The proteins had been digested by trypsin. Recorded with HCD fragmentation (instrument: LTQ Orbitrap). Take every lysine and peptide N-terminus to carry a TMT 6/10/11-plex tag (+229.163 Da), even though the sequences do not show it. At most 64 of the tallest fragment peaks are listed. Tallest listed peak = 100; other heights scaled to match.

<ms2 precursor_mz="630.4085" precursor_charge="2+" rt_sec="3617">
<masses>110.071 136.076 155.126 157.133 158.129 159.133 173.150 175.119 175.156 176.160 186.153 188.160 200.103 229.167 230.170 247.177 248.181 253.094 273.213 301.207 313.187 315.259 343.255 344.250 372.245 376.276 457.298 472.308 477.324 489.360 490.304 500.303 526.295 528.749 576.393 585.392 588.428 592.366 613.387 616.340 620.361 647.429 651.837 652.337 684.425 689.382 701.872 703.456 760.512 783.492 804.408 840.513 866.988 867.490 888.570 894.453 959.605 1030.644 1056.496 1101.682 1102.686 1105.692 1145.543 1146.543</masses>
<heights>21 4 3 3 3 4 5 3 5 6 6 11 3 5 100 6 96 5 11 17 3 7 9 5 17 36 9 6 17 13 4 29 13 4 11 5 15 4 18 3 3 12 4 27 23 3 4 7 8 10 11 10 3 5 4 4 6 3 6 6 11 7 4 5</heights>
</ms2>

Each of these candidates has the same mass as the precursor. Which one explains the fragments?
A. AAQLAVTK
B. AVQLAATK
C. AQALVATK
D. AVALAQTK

AAQLAVTK, option A.

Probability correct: 99%
Fragment annotation: 376.276 -> y1 +K, 477.324 -> y2 +T, 576.393 -> y3 +V, 647.429 -> y4 +A, 760.512 -> y5 +L, 888.570 -> y6 +Q, 959.605 -> y7 +A, 301.207 -> b1 +A, 372.245 -> b2 +A, 500.303 -> b3 +Q, 613.387 -> b4 +L, 684.425 -> b5 +A, 783.492 -> b6 +V, 273.213 -> a1, 344.250 -> a2, 472.308 -> a3, 585.392 -> a4, 313.187 -> int AQL, 230.170 -> tag ion